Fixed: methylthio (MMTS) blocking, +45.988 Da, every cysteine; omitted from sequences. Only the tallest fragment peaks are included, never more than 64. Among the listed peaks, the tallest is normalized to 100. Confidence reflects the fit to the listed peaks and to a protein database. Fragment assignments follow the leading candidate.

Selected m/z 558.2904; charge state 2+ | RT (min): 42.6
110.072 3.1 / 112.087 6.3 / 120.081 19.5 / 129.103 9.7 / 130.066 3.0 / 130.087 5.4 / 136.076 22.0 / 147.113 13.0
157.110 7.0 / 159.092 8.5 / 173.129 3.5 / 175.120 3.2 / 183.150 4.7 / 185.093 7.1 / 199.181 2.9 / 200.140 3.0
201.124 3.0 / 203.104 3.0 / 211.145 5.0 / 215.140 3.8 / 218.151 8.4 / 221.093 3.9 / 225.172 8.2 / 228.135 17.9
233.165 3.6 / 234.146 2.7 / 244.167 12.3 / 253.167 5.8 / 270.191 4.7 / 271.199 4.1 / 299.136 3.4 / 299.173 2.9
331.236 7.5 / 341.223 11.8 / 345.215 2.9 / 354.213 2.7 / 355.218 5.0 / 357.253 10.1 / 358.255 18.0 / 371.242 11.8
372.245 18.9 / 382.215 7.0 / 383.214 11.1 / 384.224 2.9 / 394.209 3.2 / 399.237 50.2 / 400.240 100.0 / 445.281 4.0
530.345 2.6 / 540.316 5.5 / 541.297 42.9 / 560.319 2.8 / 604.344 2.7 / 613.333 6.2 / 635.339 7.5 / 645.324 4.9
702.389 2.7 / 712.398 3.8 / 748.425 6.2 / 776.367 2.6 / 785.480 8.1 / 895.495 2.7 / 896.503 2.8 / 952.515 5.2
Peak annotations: 120.081 F immonium; 129.103 y1-H2O; 130.087 y1-NH3; 136.076 Y immonium; 147.113 y1; 221.093 b2; 234.146 y2; 635.339 y6; 748.425 y7; 895.495 y8; 896.503 y8 isotope; 952.515 y9
Sequence: YGFLSNSISK 90%
Modified residues: none
Precursor mass error: +0.3 ppm
Bonds covered: 6 of 9
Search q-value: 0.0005
Source protein: Uncharacterized protein YMR130W (YMR130W, Q04223)
Protein positions: 242-251
Residues the ladder does not order: S5-I8

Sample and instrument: The sample derives from Saccharomyces cerevisiae. The sample: material: mitochondria; method: Orbitrap Exploris 480, DDA positive mode. Protease: trypsin.